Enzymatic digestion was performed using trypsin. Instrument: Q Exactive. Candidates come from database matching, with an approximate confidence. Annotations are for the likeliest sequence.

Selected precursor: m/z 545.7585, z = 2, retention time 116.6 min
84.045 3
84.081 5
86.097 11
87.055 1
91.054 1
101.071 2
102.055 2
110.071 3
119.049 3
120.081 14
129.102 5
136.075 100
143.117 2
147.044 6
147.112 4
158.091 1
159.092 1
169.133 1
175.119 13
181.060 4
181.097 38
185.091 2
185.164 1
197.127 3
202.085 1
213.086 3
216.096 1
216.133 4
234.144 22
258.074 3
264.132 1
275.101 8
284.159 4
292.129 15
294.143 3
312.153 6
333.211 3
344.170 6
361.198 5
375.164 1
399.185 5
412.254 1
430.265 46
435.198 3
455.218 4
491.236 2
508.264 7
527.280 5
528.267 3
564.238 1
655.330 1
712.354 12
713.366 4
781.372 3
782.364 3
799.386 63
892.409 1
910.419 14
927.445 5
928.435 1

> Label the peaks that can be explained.
84.045 is immonium Q-NH3, 101.071 is immonium Q, 120.081 is immonium F, 136.075 is immonium Y, 158.091 is y(1)-NH3, 159.092 is immonium W, 175.119 is y(1), 216.096 is internal QS, 264.132 is a(2), 275.101 is b(2)-NH3, 292.129 is b(2), 344.170 is y(2)-NH3, 361.198 is y(2), 455.218 is y(7)-H2O++, 491.236 is y(3)-NH3, 508.264 is y(3), 655.330 is y(4), 712.354 is y(5), 781.372 is y(6)-H2O, 782.364 is y(6)-NH3, 799.386 is y(6), 910.419 is y(7)-NH3, 927.445 is y(7)

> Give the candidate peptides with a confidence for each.
1. YQSGFFWR (prob. 99%)

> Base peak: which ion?
At m/z 136.075: immonium Y, corresponding to the immonium ion of tyrosine.

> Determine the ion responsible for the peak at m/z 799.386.
The ion y(6) gives the peak at m/z 799.386; it corresponds to the last 6 residues (SGFFWR), charge 1+.